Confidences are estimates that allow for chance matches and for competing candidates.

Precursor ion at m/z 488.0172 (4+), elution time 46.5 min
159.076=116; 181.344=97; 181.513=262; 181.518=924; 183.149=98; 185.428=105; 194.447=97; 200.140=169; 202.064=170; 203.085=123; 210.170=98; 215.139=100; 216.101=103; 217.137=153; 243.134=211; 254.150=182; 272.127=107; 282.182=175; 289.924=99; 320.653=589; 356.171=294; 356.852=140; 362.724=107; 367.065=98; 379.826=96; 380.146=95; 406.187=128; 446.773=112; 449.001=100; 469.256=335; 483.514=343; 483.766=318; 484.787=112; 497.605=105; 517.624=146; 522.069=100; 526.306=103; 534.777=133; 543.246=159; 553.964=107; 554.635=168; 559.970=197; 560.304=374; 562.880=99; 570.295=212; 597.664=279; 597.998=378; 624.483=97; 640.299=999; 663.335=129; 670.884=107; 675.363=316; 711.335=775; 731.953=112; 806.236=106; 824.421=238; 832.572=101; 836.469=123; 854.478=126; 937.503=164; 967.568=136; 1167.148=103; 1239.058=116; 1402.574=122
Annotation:
y3: 406.187
y4: 543.246
y4++: 272.127
y5: 640.299
y5++: 320.653
y6: 711.335
y6++: 356.171
y7: 824.421
y8: 937.503
y8++: 469.256
y9++: 534.777
y9+++: 356.852
y10++: 570.295
y12++: 675.363
y15+++: 559.970
y16+++: 597.664
b2: 159.076
b3-H2O: 254.150
precursor-H2O++++: 483.514
precursor-NH3++++: 483.766
AK internal: 200.140
AM internal: 203.085
TL internal: 215.139
LE internal: 243.134
PLA internal: 282.182
PLAML internal: 526.306
y15+++ isotope: 560.304
y16+++ isotope: 597.998
Peptide candidates:
  GTLEAKPLAMLLAPHC(+57.02)AR: 99%
PTMs: carbamidomethylation on C16
Elemental formula: C85H145N25O23S2
Calculated mass: 1948.0387 Da
Error: +0.5 ppm
Matched intensity: 60%
Backbone bonds with an ion: 11 of 17
Stretches of unproven order: G1-T2, E4-K6, P7-L8, C16-R18

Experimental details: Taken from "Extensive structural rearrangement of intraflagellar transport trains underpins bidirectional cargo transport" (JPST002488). Taxonomy: Chlamydomonas reinhardtii. Experimental condition: strain: CC-4422 (dhc1b-3, mt+); genotype: dhc1b-3 temperature-sensitive dynein-2 heavy chain mutant; material: cilia; treatment: 34 °C for 10 hours, in situ DSSO cross-linking; medium: Tris-acetate-phosphate (TAP); extract: DSSO cross-linked peptides, size exclusion chromatography fraction; fraction: SEC C4. Peptides were generated by digestion with trypsin. The instrument in this experiment was Orbitrap Eclipse.